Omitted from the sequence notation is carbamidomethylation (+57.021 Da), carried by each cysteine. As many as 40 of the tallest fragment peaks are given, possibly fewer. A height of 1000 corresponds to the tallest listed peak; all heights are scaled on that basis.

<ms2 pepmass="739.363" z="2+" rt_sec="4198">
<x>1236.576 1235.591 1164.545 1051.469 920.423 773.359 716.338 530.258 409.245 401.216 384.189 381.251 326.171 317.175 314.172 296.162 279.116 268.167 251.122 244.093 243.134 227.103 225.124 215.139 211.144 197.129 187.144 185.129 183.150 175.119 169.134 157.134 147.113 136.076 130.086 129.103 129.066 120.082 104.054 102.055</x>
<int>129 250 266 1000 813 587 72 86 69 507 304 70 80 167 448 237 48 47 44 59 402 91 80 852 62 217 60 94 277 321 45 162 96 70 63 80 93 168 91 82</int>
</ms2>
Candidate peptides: {"EIAIMFGWEPER": "99%"}
Modified residues: none | Elemental formula: C68H100N16O19S | Monoisotopic mass: 1476.7071 Da | Backbone bonds with an ion: 9 of 11 | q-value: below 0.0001 | Protein: Selenium-dependent molybdenum hydroxylase 1 (xdh, A0A0B7GUE1) | Residues: 371-382 | Measured neutral mass: 1476.711 Da
Peak identities: y8 1051.469; a2 215.139; y7 920.423; y6 773.359; y3 401.216; b3 314.172; b2 243.134; y1 175.119; y3-NH3 384.189; y9 1164.545; y10 1235.591; b3-H2O 296.162; F immonium 120.082; internal IA-CO 157.134; internal IA 185.129; internal EP 227.103; M immonium 104.054; y4 530.258; a1 102.055; b2-H2O 225.124; y5 716.338; b4-H2O 409.245; internal MF 279.116; internal MF-CO 251.122

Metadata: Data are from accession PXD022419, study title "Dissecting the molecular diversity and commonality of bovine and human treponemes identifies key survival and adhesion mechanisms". Sample details: material: cell pellet. Enzymatic digestion was performed using trypsin. Spectra from Q Exactive.